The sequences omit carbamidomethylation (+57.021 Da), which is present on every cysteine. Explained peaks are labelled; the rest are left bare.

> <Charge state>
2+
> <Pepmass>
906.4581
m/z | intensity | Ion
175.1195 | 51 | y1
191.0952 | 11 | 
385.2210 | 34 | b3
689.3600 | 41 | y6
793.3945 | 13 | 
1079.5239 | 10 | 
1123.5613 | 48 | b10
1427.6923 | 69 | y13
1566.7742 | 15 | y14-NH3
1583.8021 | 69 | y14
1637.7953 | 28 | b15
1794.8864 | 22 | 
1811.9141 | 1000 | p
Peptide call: LDRPPMNALDVATQDR
Estimated confidence: fairly confident, 90%
PTMs: none | Molecular formula: C75H126N24O26S | Precursor error: +1.1 ppm | Share of listed intensity explained: 96% | From protein: Enoyl-CoA hydratase echA8 (echA3, A0ABY3YXT7) | Organism: Streptomyces rimosus

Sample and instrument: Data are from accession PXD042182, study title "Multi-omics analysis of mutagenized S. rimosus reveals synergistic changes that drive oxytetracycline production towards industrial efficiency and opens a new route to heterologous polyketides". Sample from Streptomyces rimosus subsp. rimosus. Conditions of this sample: material: cells. Peptides were generated by digestion with trypsin. The instrument in this experiment was Q Exactive HF. Charge deconvolution was applied to those fragments whose charge was readable.